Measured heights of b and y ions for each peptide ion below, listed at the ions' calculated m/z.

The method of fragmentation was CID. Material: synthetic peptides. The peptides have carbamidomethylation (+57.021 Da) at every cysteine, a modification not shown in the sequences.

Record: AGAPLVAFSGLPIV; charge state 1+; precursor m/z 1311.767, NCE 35
410.240  7 (b5)
441.307  7 (y4)
498.329  3 (y5)
509.308  16 (b6)
580.345  19 (b7)
585.361  9 (y6)
727.414  56 (b8)
732.429  34 (y7)
803.466  86 (y8)
814.446  51 (b9)
871.467  80 (b10)
902.535  10 (y9)
984.551  999 (b11)
1015.619  2 (y10)
1081.604  37 (b12)
1112.671  57 (y11)
1183.708  12 (y12)
1194.688  362 (b13)
1240.730  2 (y13)

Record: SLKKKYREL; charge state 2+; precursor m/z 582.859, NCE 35
201.123  16 (b2)
261.145  24 (y2)
293.208  6 (b5++)
329.218  42 (b3)
354.706  6 (y5++)
374.739  1 (b6++)
417.246  146 (y3)
418.753  69 (y6++)
452.790  158 (b7++)
457.313  113 (b4)
482.801  935 (y7++)
517.311  237 (b8++)
539.343  71 (y8++)
580.309  2 (y4)
585.408  2 (b5)
708.404  999 (y5)
748.472  27 (b6)
836.499  864 (y6)
904.573  17 (b7)
964.594  115 (y7)
1033.615  1 (b8)
1077.678  1 (y8)

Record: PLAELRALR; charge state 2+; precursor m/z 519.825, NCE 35
175.119  621 (y1)
211.144  397 (b2)
258.174  14 (y4++)
282.181  235 (b3)
288.203  120 (y2)
314.716  873 (y5++)
340.708  57 (b6++)
359.240  396 (y3)
376.227  68 (b7++)
379.238  88 (y6++)
411.224  342 (b4)
414.756  999 (y7++)
432.769  63 (b8++)
471.298  443 (y8++)
515.341  8 (y4)
524.308  33 (b5)
628.425  447 (y5)
680.409  177 (b6)
751.446  147 (b7)
757.468  74 (y6)
828.505  240 (y7)
864.530  904 (b8)
941.589  37 (y8)

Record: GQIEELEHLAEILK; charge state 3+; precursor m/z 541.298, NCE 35
186.087  108 (b2)
187.144  12 (y3++)
260.197  4 (y2)
287.184  1 (y5++)
299.171  44 (b3)
343.726  2 (y6++)
373.281  12 (y3)
412.255  22 (y7++)
428.214  20 (b4)
468.725  6 (b8++)
502.324  15 (y4)
525.267  15 (b9++)
533.319  50 (y9++)
557.257  3 (b5)
560.785  6 (b10++)
573.361  14 (y5)
597.840  97 (y10++)
625.307  5 (b11++)
662.361  495 (y11++)
670.341  5 (b6)
681.849  6 (b12++)
686.445  11 (y6)
718.903  999 (y12++)
738.391  5 (b13++)
782.933  4 (y13++)
799.383  4 (b7)
823.504  4 (y7)
936.442  2 (b8)
952.546  2 (y8)
1049.526  1 (b9)
1065.630  3 (y9)
1120.563  1 (b10)
1194.673  1 (y10)
1249.606  1 (b11)

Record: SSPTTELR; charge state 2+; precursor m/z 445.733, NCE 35
175.071  38 (b2)
175.119  38 (y1)
259.650  1 (y4++)
272.124  1 (b3)
288.203  14 (y2)
310.174  1 (y5++)
358.701  999 (y6++)
373.172  6 (b4)
402.217  8 (y7++)
417.246  10 (y3)
474.219  3 (b5)
518.293  13 (y4)
603.262  4 (b6)
619.341  11 (y5)
716.346  123 (b7)
716.394  123 (y6)
803.426  1 (y7)

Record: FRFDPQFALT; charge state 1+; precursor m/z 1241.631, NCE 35
451.245  14 (b3)
451.255  14 (y4)
566.272  999 (b4)
579.314  1 (y5)
663.325  2 (b5)
676.366  12 (y6)
791.383  15 (b6)
791.393  15 (y7)
938.452  20 (b7)
938.462  20 (y8)
1009.489  32 (b8)
1094.563  64 (y9)
1122.573  121 (b9)

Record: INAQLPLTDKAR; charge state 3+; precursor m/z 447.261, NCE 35
175.119  1 (y1)
187.629  7 (y3++)
228.134  210 (b2)
245.143  4 (y4++)
246.156  4 (y2)
295.666  10 (y5++)
299.171  95 (b3)
352.208  6 (y6++)
374.251  9 (y3)
400.735  185 (y7++)
427.230  32 (b4)
457.277  537 (y8++)
489.278  8 (y4)
521.306  189 (y9++)
540.314  14 (b5)
547.814  19 (b10++)
556.825  999 (y10++)
583.332  1 (b11++)
590.326  13 (y5)
613.846  397 (y11++)
637.367  3 (b6)
703.410  6 (y6)
750.451  4 (b7)
800.462  28 (y7)
851.499  1 (b8)
913.547  2 (y8)
966.525  3 (b9)
1041.605  1 (y9)

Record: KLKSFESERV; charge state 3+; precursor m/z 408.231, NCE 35
118.086  4 (y1)
229.160  8 (b4++)
242.186  76 (b2)
245.635  67 (y4++)
274.187  93 (y2)
302.694  31 (b5++)
310.156  12 (y5++)
367.216  39 (b6++)
383.690  27 (y6++)
410.732  1 (b7++)
427.206  6 (y7++)
457.313  13 (b4)
475.253  17 (b8++)
490.262  766 (y4)
491.254  487 (y8++)
547.796  999 (y9++)
553.304  29 (b9++)
604.382  13 (b5)
619.305  140 (y5)
733.424  7 (b6)
766.373  20 (y6)
853.405  106 (y7)
981.500  1 (y8)